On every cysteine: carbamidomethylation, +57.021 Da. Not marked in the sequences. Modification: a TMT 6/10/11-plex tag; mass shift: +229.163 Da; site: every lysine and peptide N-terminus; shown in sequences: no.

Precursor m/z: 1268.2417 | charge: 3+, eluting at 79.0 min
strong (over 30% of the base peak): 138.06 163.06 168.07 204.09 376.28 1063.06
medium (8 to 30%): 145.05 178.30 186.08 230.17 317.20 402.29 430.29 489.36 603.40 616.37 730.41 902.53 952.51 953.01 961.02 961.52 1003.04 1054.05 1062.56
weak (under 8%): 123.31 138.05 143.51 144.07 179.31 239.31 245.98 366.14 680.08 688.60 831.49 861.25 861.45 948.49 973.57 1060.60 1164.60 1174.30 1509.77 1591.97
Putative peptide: SLWNMSAANNNIK plus an N-glycan near 1882 Da; its composition is open, fairly high, 90%
Fragment annotation:
y1 376.28
y2 489.36
y3 603.40
y5 831.49
y6 902.53
y7 973.57
y8 1060.60
b1 317.20
b2 430.29
b3 616.37
b4 730.41
b5 861.45
b6 948.49
a2 402.29
ox HexNAc fragment 138.06
ox HexNAc fragment 144.07
ox HexNAc-2H2O 168.07
ox HexNAc-H2O 186.08
ox HexNAc 204.09
ox HexHexNAc 366.14
Y0²⁺ 961.02
Y1²⁺ 1062.56
intact tag 230.17
Y0²⁺ M+1 961.52
Y1²⁺ M+1 1063.06

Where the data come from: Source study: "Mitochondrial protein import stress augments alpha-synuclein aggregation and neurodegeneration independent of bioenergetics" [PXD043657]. Source species: Mus musculus. Mouse model of Parkinson disease expressing A53T alpha-synuclein was compared with the same model carrying a mild mitochondrial protein import clogger (Ant1 mutant). Detergent-insoluble fractions of spinal cord were analysed by TMT proteomics to find co-aggregating mitochondrial proteins. Recorded for this sample: material: spinal cord, Triton X-100 insoluble fraction; extract: 0.5% Triton X-100 insoluble fraction. Digest: trypsin. What were the spectra measured on? Orbitrap Fusion Lumos.